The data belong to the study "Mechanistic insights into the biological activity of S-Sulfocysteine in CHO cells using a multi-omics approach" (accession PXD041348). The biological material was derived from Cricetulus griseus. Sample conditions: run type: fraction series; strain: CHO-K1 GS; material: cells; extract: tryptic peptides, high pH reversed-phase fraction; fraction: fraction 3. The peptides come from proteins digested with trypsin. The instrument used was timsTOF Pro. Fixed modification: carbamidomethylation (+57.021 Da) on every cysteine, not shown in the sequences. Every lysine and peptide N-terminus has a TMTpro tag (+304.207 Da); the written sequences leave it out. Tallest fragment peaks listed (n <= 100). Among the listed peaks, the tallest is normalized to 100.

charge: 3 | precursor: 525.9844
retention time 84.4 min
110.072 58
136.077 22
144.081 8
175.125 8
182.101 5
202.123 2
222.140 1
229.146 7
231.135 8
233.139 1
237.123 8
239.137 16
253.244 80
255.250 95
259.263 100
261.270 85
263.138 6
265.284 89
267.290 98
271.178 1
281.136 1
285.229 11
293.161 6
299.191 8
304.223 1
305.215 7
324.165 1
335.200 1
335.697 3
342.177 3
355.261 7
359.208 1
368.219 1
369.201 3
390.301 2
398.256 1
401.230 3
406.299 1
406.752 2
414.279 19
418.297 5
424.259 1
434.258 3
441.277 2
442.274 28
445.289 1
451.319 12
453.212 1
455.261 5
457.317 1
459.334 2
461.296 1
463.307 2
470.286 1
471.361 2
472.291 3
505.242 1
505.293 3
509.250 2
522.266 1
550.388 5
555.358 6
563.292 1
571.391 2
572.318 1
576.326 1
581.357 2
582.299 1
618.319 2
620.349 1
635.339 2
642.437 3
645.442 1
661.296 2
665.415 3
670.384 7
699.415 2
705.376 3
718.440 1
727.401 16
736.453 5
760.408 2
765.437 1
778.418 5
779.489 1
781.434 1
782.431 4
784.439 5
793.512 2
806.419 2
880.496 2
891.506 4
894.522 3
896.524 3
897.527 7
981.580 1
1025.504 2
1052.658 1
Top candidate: HLDGIADVK, 0.99
Modified residues: only the fixed ones
Mass error: +2.3 ppm
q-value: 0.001
Measured neutral mass: 1574.931 Da
Residues the ladder does not order: none
Annotated peaks: 110.072 = imm. H | 305.215 = intact tag | 335.697 = b3++ | 414.279 = a1+ | 442.274 = b1+ | 451.319 = y1+ | 550.388 = y2+ | 555.358 = b2+ | 665.415 = y3+ | 670.384 = b3+ | 699.415 = a4+ | 718.440 = y4-H2O+ | 727.401 = b4+ | 736.453 = y4+